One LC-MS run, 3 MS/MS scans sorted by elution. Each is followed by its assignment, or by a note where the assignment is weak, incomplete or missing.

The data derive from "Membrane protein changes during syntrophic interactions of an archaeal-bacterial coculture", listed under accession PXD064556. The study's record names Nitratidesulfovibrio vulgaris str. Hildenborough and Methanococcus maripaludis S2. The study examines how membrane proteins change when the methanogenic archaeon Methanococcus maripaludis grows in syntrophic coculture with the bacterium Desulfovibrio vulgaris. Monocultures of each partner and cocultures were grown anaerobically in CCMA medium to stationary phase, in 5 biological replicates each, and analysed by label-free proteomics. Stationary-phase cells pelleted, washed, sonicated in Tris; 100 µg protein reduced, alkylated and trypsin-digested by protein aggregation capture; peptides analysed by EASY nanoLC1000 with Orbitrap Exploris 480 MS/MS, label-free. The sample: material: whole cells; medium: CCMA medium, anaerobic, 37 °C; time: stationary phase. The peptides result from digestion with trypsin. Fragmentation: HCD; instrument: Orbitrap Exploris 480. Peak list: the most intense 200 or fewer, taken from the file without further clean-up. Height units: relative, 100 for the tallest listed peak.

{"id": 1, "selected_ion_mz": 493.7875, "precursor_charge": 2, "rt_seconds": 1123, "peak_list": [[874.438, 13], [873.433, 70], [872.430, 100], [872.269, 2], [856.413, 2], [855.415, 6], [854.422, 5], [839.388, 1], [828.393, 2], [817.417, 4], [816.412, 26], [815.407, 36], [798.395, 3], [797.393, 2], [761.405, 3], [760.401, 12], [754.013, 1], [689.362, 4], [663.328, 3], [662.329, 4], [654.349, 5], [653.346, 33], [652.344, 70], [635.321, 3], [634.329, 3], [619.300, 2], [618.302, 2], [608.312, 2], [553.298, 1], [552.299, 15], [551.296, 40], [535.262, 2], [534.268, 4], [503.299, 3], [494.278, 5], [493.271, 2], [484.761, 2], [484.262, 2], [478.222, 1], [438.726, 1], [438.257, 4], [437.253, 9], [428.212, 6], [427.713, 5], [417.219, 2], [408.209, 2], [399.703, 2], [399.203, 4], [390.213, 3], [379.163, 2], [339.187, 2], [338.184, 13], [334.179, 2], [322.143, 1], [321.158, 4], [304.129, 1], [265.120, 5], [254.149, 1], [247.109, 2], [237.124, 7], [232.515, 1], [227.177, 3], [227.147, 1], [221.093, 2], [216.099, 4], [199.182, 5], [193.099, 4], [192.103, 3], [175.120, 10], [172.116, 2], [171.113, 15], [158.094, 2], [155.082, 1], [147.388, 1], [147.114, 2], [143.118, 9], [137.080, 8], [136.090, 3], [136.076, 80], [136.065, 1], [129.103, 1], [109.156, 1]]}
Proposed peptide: ILAADIGGTR (0.70)
Interpreted peaks: 175.120 = y1 +R, 390.213 = y4 +GGT, 503.299 = y5 +I, 689.362 = y7 +AD, 760.401 = y8 +A, 227.177 = b2 +IL, 158.094 = y1-17, 199.182 = a2, 761.405 = y8+i
Likely co-fragmented peptide: LGYTNVYR/2 at m/z 493.26, with 171.113 = b2, 334.179 = b3, 338.184 = y2, 437.253 = y3, 551.296 = y4, 652.344 = y5, 815.407 = y6, 872.430 = y7

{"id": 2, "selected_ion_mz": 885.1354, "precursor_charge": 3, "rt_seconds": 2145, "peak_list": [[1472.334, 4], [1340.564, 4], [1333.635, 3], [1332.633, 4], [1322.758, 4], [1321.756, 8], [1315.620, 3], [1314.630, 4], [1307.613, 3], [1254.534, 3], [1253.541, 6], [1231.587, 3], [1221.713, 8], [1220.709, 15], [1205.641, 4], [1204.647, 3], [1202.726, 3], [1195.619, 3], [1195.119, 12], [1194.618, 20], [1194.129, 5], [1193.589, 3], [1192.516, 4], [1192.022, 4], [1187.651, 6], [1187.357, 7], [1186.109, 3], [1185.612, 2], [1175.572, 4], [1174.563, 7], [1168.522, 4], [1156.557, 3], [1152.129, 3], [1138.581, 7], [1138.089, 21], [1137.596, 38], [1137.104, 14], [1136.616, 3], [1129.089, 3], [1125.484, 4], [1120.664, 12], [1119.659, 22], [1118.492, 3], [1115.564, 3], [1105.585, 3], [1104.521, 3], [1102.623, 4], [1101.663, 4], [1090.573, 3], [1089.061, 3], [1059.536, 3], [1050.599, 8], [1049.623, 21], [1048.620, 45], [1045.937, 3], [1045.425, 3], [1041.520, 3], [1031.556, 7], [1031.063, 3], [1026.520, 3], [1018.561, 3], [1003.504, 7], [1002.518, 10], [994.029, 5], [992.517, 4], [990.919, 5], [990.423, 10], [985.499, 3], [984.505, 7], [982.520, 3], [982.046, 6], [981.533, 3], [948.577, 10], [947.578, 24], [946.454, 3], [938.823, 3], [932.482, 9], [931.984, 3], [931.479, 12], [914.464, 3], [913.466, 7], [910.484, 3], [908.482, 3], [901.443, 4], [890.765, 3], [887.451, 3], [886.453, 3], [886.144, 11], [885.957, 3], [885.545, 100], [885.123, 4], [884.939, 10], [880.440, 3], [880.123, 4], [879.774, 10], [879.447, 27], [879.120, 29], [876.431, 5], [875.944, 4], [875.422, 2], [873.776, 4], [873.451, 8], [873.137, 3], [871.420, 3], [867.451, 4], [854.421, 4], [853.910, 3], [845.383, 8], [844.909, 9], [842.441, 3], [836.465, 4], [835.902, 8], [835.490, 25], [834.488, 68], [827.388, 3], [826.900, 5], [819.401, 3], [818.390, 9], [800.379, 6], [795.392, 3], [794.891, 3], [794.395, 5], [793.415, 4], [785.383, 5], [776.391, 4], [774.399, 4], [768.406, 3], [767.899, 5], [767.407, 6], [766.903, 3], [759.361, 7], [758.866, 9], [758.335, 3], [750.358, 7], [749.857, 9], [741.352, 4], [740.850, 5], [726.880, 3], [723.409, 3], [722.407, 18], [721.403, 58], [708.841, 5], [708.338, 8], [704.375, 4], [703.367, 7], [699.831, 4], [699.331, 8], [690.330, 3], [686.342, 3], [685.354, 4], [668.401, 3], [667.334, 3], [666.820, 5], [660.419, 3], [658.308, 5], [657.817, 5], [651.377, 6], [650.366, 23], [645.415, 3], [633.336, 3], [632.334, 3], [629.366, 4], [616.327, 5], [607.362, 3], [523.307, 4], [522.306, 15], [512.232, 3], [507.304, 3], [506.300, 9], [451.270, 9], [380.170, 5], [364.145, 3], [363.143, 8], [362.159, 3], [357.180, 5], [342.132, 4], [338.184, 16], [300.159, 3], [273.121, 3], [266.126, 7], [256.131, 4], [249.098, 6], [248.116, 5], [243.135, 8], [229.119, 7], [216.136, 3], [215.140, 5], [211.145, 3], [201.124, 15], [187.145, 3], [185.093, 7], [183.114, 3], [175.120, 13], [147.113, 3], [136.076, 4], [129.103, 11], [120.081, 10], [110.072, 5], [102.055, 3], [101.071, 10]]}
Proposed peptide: EVASKTSDIAGDGTTTATILAQAIYR (0.99)
Molecular formula: C113H189N31O42
Theoretical neutral mass: 2652.3606 Da
Intensity explained: 45%
Interpreted peaks: 175.120 = y1 +R, 338.184 = y2 +Y, 451.270 = y3 +I, 522.306 = y4 +A, 650.366 = y5 +Q, 721.403 = y6 +A, 834.488 = y7 +L, 947.578 = y8 +I, 1048.620 = y9 +T, 1119.659 = y10 +A, 1220.709 = y11 +T, 1321.756 = y12 +T, 229.119 = b2 +EV, 300.159 = b3 +A, 703.367 = b7, 818.390 = b8 +D, 931.479 = b9 +I, 1002.518 = b10 +A, 1059.536 = b11 +G, 1174.563 = b12 +D, 1231.587 = b13 +G, 1332.633 = b14 +T, 666.820 = b14(2+), 853.910 = b18(2+), 1102.623 = y10-17, 685.354 = b7-18, 686.342 = b7-17, 800.379 = b8-18, 913.466 = b9-18, 984.505 = b10-18, 1041.520 = b11-18, 1156.557 = b12-18, 1314.630 = b14-18, 657.817 = b14-18(2+), 658.308 = b14-17(2+), 708.338 = b15-18(2+), 758.866 = b16-18(2+), 844.909 = b18-18(2+), 901.443 = b19-18(2+), 102.055 = a1, 201.124 = a2, 187.145 = TI-28 internal, 215.140 = TI internal, 216.136 = SK internal, 357.180 = DIAG internal, 101.071 = Imm-Q, 136.076 = Imm-Y, 523.307 = y4+i, 704.375 = b7+i, 708.841 = b15-18(2+)+i, 722.407 = y6+i, 723.409 = y6+2i, 759.361 = b16-18(2+)+i, 819.401 = b8+i, 835.490 = y7+i, 914.464 = b9-18+i, 932.482 = b9+i, 948.577 = y8+i, 1049.623 = y9+i, 1120.664 = y10+i, 1175.572 = b12+i, 1221.713 = y11+i, 1322.758 = y12+i, 1333.635 = b14+i

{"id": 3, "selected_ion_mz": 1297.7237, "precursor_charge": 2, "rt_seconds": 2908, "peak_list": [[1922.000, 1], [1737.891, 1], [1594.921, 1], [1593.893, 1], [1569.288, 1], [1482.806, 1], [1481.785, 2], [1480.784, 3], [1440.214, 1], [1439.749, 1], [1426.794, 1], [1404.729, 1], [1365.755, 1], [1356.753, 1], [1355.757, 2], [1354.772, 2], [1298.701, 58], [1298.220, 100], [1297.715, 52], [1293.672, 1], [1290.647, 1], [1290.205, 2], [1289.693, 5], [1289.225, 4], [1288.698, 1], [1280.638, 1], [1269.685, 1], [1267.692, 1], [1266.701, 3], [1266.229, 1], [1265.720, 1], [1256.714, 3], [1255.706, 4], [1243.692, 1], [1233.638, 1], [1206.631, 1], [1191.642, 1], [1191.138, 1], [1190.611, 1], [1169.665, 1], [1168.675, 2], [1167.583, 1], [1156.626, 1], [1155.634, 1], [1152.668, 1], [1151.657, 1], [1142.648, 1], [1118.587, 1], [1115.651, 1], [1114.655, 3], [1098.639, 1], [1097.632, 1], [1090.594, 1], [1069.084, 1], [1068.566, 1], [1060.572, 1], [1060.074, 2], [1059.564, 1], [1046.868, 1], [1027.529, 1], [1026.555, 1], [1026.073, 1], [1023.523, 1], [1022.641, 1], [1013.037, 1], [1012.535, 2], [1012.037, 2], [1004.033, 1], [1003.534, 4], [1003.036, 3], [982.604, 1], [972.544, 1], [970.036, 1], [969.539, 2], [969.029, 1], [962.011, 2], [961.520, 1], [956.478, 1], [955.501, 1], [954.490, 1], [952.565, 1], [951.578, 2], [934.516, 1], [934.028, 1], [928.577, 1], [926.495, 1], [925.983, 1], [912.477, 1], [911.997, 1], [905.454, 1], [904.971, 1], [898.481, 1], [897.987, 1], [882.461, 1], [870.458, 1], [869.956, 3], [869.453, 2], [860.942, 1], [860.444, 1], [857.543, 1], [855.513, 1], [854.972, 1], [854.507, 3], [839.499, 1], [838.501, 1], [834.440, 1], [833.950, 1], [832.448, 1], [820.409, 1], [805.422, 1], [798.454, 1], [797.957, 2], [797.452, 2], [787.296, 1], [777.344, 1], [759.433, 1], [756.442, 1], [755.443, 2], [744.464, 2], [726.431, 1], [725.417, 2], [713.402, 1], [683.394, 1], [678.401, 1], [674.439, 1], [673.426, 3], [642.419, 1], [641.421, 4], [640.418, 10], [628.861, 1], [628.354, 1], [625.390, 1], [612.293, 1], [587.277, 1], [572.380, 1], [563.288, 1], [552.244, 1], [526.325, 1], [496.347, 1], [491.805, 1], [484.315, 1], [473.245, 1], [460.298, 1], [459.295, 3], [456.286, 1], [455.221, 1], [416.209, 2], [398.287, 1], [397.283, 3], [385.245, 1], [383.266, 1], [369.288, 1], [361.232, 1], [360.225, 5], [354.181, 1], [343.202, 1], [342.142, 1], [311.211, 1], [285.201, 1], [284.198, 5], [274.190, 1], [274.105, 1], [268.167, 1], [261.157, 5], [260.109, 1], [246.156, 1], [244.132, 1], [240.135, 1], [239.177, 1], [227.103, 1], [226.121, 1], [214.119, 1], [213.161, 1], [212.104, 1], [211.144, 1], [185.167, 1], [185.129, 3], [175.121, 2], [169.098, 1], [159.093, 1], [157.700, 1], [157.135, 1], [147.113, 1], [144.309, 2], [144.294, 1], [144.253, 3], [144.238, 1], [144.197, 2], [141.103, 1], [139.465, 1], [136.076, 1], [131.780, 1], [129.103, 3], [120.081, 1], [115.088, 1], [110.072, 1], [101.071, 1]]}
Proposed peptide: MQRPLVIIAEDVDGEALATLVVNK (0.99)
Molecular formula: C114H196N30O36S
Theoretical neutral mass: 2593.4149 Da
Intensity explained: 54%
Interpreted peaks: 147.113 = y1 +K, 261.157 = y2 +N, 360.225 = y3 +V, 459.295 = y4 +V, 572.380 = y5 +L, 673.426 = y6 +T, 744.464 = y7 +A, 857.543 = y8 +L, 928.577 = y9 +A, 1114.655 = y11 +GE, 260.109 = b2 +MQ, 416.209 = b3 +R, 725.417 = b6 +PLV, 838.501 = b7 +I, 951.578 = b8 +I, 1151.657 = b10 +AE, 1266.701 = b11 +D, 1365.755 = b12 +V, 683.394 = b12(2+), 1480.784 = b13 +D, 1737.891 = b16 +GEA, 869.453 = b16(2+), 925.983 = b17(2+) +L, 1922.000 = b18 +A, 961.520 = b18(2+), 1012.037 = b19(2+) +T, 1068.566 = b20(2+) +L, 129.103 = y1-18, 244.132 = y2-17, 343.202 = y3-17, 1097.632 = y11-17, 869.956 = y17-18(2+), 860.444 = b16-18(2+), 1003.036 = b19-18(2+), 1003.534 = b19-17(2+), 1059.564 = b20-18(2+), 1060.074 = b20-17(2+), 1288.698 = prec-18(2+), 1289.225 = prec-17(2+), 1297.715 = prec(2+), 385.245 = ATLV internal, 397.283 = VIIA internal, 101.071 = Imm-Q, 361.232 = y3+i, 398.287 = VIIA internal+i, 460.298 = y4+i, 839.499 = b7+i, 860.942 = b16-18(2+)+i, 870.458 = y17-18(2+)+i, 1004.033 = b19-17(2+)+i, 1012.535 = b19(2+)+i, 1013.037 = b19(2+)+2i, 1060.572 = b20-17(2+)+i, 1098.639 = y11-17+i, 1115.651 = y11+i, 1152.668 = b10+i, 1298.220 = prec(2+)+i, 1481.785 = b13+i